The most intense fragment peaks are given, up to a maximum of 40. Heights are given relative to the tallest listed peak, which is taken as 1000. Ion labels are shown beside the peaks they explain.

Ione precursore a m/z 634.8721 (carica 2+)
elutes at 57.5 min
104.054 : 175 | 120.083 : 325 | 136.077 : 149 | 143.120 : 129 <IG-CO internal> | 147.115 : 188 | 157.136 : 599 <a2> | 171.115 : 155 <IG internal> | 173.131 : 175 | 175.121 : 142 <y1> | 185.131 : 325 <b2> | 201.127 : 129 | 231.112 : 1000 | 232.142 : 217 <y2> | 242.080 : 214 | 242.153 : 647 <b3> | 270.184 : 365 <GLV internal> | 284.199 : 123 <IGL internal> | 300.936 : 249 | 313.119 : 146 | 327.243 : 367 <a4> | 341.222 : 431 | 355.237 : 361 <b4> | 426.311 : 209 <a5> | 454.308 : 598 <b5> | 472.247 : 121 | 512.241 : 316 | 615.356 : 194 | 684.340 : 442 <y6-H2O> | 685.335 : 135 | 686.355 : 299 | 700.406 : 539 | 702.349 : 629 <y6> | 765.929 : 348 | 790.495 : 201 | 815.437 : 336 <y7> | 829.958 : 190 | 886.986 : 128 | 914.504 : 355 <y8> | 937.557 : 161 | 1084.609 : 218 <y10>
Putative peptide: AIGLVIP(+15.99)ELDGR - moderate, 70%
Measured neutral mass: 1267.730 Da

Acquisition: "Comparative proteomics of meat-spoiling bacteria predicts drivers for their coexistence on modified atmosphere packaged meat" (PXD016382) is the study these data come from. Conditions of this sample: material: bacterial cells; medium: meat simulation medium; time: exponential growth phase. Peptides were generated by digestion with trypsin. Acquisition: HCD on Q Exactive HF-X.